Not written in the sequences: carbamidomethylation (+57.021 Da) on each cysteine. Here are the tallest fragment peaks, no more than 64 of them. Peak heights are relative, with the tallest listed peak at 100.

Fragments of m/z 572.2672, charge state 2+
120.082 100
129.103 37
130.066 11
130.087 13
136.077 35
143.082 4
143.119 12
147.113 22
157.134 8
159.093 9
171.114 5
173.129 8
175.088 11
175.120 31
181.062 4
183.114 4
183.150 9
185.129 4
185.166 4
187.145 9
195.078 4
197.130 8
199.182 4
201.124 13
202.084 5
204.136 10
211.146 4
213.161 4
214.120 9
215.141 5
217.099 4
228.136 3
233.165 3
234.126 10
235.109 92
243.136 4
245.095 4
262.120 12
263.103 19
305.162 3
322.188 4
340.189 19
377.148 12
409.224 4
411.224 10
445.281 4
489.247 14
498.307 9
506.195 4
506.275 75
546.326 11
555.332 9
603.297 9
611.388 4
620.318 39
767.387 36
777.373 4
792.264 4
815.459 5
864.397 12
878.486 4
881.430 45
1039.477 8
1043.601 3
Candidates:
1. DFNFNPSFR, probability 0.99
PTMs: none | Elemental formula: C53H70N14O15 | Calculated monoisotopic mass: 1142.5145 Da | Precursor mass error: +4.7 ppm | Intensity explained: 57% | Cleavages seen: 7 of 8 | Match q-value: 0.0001 | Observed mass: 1142.520 Da
Peaks accounted for: 175.120 y1 +R; 322.188 y2 +F; 409.224 y3 +S; 506.275 y4 +P; 620.318 y5 +N; 767.387 y6 +F; 881.430 y7 +N; 263.103 b2 +DF; 377.148 b3 +N; 305.162 y2-NH3; 489.247 y4-NH3; 603.297 y5-NH3; 864.397 y7-NH3; 245.095 b2-H2O; 235.109 a2; 234.126 internal FN-CO; 262.120 internal FN; 120.082 imm(F)

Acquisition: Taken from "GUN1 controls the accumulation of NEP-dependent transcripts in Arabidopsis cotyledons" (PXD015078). Sample organism: Arabidopsis thaliana. The sample: strain: Col-0; genotype: wild type; material: seedlings (cotyledons); treatment: none (no lincomycin); time: 6 days after sowing; extract: soluble protein fraction. The sample was digested using trypsin. Instrument: Q Exactive.